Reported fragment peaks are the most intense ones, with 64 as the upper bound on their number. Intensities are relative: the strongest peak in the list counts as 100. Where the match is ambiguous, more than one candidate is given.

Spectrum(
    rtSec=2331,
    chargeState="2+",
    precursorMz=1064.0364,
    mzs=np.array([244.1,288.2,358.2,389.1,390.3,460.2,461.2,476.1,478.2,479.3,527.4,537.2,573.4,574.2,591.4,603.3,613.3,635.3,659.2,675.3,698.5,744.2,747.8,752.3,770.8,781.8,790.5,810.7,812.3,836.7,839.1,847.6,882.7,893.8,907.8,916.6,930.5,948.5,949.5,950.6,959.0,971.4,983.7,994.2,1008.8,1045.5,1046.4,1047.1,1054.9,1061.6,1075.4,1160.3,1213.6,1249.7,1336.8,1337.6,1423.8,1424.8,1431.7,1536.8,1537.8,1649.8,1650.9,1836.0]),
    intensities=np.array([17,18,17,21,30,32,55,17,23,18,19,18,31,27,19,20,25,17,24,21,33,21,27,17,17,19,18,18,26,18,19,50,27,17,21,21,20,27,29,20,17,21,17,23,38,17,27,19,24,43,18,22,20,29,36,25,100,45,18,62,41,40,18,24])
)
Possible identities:
  QYDAIISSTSITPERLEGF [high, 99%]
Modifications: none
Formula: C94H147N23O33
Share of listed intensity explained: 49%
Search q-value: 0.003
Residues the ladder does not order: Q1-Y2, D3-A4, T9-S10, P13-F19
Peaks accounted for:
1423.8 → y_13
1536.8 → y_14
461.2 → b_4-NH3
847.6 → y_7
1424.8 → y_13 M+1
1061.6 → y_9
1537.8 → y_14 M+1
1649.8 → y_15
1336.8 → y_12
460.2 → b_4-H2O
573.4 → b_5-H2O
390.3 → b_3-NH3
1249.7 → y_11
948.5 → y_8
1337.6 → y_12 M+1
1836.0 → y_17
1054.9 → parent-H2O++
478.2 → b_4
389.1 → b_3-H2O
930.5 → y_8-H2O
603.3 → y_5-H2O
591.4 → b_5
1650.9 → y_15 M+1

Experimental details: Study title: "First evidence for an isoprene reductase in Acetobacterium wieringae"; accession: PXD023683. Sample conditions: organism: enrichment culture (Acetobacterium wieringae and Comamonas sp.); material: cells; medium: H2/bicarbonate minimal medium; treatment: no isoprene; time: 10 days. Digestion was done with trypsin. The instrument was Orbitrap Fusion Lumos, and the fragmentation method was HCD. Fragment masses are of low resolution, good to about 0.5 m/z.